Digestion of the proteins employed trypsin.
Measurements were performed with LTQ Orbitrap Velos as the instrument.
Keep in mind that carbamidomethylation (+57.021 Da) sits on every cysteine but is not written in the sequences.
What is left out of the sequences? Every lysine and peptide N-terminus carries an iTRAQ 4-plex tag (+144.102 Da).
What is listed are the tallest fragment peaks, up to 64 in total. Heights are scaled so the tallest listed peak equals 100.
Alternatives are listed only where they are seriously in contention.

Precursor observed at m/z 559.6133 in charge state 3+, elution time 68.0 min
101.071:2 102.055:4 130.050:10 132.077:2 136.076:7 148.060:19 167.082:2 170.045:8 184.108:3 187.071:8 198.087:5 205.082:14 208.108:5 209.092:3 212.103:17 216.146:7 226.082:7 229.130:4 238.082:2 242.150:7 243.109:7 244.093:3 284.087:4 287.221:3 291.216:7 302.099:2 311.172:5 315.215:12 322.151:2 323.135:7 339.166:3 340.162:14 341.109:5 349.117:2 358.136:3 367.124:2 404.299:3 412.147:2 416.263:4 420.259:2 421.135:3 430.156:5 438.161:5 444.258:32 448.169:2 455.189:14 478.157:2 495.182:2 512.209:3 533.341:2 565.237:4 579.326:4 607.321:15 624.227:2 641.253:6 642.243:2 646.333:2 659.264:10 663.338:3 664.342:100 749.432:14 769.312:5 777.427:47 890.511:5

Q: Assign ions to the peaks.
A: 148.060 [y1], 205.082 [y2], 448.169 [y4], 659.264 [y6], 216.146 [b1], 315.215 [b2], 444.258 [b3], 607.321 [b4], 664.342 [b5], 777.427 [b6], 890.511 [b7], 130.050 [y1-H2O], 187.071 [y2-H2O], 302.099 [y3-H2O], 430.156 [y4-H2O], 641.253 [y6-H2O], 642.243 [y6-NH3], 769.312 [y7-H2O], 646.333 [b5-H2O], 287.221 [a2], 416.263 [a3], 579.326 [a4], 749.432 [a6], 184.108 [int(PN-CO)], 212.103 [int(PN)], 242.150 [int(IQ)], 243.109 [int(NQ)], 244.093 [int(QD)], 340.162 [int(QPN)], 358.136 [int(NQD)], 455.189 [int(PNQD)], 512.209 [int(PNQDG)], 101.071 [imm(Q)], 102.055 [imm(E)], 136.076 [imm(Y)]

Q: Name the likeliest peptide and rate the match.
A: AVEYGLIQPNQDGE - 99%

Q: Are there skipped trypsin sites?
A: There are none.

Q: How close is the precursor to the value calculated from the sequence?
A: Since the calculated m/z is 559.6131, the error works out to +0.3 ppm.